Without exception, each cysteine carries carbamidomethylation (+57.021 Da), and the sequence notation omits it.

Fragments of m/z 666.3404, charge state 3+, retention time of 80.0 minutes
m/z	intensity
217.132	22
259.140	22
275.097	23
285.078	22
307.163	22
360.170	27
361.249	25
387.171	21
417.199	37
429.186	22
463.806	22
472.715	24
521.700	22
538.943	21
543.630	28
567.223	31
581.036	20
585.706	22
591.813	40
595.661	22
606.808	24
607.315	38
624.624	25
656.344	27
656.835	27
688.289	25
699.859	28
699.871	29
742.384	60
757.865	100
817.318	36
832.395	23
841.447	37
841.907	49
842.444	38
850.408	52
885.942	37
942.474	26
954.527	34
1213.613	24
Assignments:
742.38 y6
841.45 y7 +V
954.53 y8 +I
606.81 y10++ +EE
656.34 y11++ +V
699.86 y12++ +S
850.41 y14++ +WD
885.94 y15++ +A
942.47 y16++ +L
259.14 y2-NH3
841.91 y14-NH3++
842.44 y7 isotope
Top hit: LLAWDSVEEIVHDTITR (prob. 99%)
Chemical formula: C89H141N23O29 | Mass error: -13.6 ppm | Backbone bonds with an ion: 9 of 16 | Neutral mass: 1995.999 Da | Cleavage: one end was not made by the enzyme | Order not shown by the fragments: W4-D5, H12-R17

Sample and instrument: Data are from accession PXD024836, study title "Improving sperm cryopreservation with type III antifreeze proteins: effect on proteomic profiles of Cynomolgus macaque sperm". Recorded for this sample: organism: Macaca fascicularis; material: sperm. Protease: trypsin. Run on timsTOF Pro.